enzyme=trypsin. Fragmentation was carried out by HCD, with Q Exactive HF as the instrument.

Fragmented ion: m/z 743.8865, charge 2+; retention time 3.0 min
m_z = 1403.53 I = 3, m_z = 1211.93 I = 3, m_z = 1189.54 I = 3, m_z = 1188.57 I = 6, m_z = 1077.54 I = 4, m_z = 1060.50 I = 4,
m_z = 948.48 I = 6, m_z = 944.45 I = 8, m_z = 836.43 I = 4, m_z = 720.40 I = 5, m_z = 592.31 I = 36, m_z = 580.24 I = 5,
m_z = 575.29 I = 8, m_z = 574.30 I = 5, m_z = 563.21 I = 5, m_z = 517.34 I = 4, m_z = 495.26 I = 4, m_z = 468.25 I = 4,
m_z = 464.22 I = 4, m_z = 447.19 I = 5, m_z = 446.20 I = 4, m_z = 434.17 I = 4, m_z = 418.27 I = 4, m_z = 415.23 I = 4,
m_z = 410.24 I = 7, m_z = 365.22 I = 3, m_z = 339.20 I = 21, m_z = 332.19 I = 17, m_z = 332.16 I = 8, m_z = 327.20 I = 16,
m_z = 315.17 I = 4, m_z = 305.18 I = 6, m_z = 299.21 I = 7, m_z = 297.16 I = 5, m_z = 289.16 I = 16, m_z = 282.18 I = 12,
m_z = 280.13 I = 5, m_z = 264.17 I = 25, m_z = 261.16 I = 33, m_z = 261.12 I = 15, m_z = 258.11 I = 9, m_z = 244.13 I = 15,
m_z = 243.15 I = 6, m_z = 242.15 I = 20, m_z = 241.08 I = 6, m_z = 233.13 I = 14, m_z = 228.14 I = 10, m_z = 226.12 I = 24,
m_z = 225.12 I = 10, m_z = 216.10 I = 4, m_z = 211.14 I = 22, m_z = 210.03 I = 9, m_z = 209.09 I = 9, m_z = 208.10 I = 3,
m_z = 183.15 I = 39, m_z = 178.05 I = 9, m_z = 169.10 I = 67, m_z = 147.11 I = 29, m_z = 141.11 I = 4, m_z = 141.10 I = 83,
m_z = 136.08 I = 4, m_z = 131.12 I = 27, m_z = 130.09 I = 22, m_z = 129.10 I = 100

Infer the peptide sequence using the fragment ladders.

Given a precursor m/z of 743.8865 and a charge of 2+, the neutral mass equals 1485.758 Da.

Start at 19.018 (water plus a proton) and follow the y series from the C-terminus:
y1 147.11: +128.09 = K
y2 261.16: +114.05 = N
y3 332.19: +71.03 = A
y4 495.26: +163.07 = Y
y5 592.31: +97.05 = P
y6 720.40: +128.09 = K
y8 948.48: +228.08 = a gap that could be M + P, or N + N
y9 1077.54: +129.06 = E
The last y ion falls 409.23 short of MH+, which corresponds to an unassigned stretch

With a proton (1.007) as the starting point, the b ladder from the N-terminus reads:
b2 169.10: +168.09 = a gap that could be A + P
b3 282.18: +113.08 = L/I
b4 410.24: +128.06 = Q

That gives {168.09}LQE{228.08}KPYANK; these steps do not settle the rest. L stands for leucine or isoleucine, which have the same mass.

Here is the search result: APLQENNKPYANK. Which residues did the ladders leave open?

The gap of 168.09 is AP, calculated 168.090.
The gap of 228.08 is NN, calculated 228.086.
Whole peptide: calculated 1485.758 Da, measured 1485.758.

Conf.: 99%
Matched peaks: 147.11 (y1), 261.16 (y2), 332.19 (y3), 495.26 (y4), 592.31 (y5), 720.40 (y6), 948.48 (y8), 1077.54 (y9), 169.10 (b2), 282.18 (b3), 410.24 (b4), 129.10 (y1-H2O), 130.09 (y1-NH3), 243.15 (y2-H2O), 244.13 (y2-NH3), 315.17 (y3-NH3), 575.29 (y5-NH3), 1060.50 (y9-NH3), 1188.57 (y10-NH3), 264.17 (b3-H2O), 141.10 (a2), 183.15 (PL-CO internal), 211.14 (PL internal), 233.13 (PY-CO internal), 242.15 (LQ internal), 258.11 (QE internal), 261.12 (PY internal), 332.16 (PYA internal), 339.20 (PLQ internal), 446.20 (PYAN internal), 468.25 (PLQE internal), 136.08 (immonium Y)